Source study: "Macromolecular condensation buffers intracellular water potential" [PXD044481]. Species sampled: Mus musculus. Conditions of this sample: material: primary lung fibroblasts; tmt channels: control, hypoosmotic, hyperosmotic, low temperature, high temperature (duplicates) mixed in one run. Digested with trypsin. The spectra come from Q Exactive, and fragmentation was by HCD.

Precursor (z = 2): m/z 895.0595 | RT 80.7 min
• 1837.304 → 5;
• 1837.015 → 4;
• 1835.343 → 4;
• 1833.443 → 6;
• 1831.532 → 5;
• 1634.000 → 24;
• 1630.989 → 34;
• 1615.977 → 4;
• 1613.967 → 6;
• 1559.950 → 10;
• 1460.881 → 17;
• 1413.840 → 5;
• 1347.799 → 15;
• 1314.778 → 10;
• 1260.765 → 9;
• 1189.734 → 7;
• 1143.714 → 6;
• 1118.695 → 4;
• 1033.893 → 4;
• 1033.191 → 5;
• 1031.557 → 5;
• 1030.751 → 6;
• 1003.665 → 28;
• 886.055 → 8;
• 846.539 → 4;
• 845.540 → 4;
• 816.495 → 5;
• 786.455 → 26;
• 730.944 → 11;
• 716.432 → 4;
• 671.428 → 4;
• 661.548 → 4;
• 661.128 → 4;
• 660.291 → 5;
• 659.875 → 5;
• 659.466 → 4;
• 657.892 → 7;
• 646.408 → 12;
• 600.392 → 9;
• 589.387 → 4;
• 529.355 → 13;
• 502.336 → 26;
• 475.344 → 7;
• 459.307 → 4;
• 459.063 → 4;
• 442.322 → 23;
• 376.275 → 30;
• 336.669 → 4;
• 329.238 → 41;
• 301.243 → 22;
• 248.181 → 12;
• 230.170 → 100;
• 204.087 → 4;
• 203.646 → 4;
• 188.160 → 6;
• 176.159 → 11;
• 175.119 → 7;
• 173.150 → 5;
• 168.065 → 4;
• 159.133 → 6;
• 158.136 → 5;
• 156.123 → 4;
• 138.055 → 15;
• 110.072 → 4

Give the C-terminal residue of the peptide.
Lysine, written K.

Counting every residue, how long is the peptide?
Its length is 11 residues.

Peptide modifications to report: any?
Yes, the peptide bears a TMT 6/10/11-plex tag on the N-terminus, a TMT 6/10/11-plex tag on K7 and a TMT 6/10/11-plex tag on K11.

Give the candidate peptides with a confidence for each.
- [TMT6plex]-VLSAADK[TMT6plex]GNVK[TMT6plex], firm

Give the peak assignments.
intact tag 230.170 | a_1 301.243 | b_1 329.238 | y_1 376.275 | b_2 442.322 | y_2 475.344 | y_5^2 502.336 | b_3 529.355 | y_3 589.387 | b_4 600.392 | y_4 646.408 | b_9^2 657.892 | b_5 671.428 | y_10^2 730.944 | b_6 786.455 | parent-18^2 886.055 | y_5 1003.665 | y_6 1118.695 | b_7 1143.714 | y_7 1189.734 | y_8 1260.765 | b_9 1314.778 | y_9 1347.799 | b_10 1413.840 | y_10 1460.881

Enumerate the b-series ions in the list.
b1, b2, b3, b4, b5, b6, b7, b9 and b10.

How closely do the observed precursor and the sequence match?
-1.9 ppm, based on a calculated m/z of 895.0612.

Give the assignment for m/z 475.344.
The annotation at m/z 475.344 is y_2, which stands for the last 2 residues (VK), charge 1+.

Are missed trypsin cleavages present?
1 altogether: after K7.